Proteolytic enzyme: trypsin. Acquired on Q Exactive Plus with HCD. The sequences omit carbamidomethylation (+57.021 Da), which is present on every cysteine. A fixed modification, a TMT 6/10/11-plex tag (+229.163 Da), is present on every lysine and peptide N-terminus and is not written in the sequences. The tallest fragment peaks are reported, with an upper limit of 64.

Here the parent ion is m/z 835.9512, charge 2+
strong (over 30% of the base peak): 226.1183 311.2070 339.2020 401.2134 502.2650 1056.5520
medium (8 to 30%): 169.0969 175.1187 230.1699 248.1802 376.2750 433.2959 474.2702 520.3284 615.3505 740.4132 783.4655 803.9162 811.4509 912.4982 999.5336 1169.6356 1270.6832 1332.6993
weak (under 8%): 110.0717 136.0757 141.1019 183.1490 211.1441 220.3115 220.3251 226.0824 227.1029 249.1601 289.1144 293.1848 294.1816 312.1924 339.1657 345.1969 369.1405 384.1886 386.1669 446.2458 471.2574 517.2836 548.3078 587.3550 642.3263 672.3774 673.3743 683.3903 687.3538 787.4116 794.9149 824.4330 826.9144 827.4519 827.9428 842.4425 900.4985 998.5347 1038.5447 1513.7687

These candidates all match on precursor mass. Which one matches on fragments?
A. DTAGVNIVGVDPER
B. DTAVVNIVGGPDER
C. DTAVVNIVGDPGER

Answer: A (DTAGVNIVGVDPER).

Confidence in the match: firm, 99%
Marked peaks: {"175.1187": "y1", "401.2134": "y3", "998.5347": "y9", "345.1969": "b1", "446.2458": "b2", "517.2836": "b3", "673.3743": "b5", "787.4116": "b6", "900.4985": "b7", "1270.6832": "b11", "384.1886": "y3-NH3", "230.1699": "intact tag"}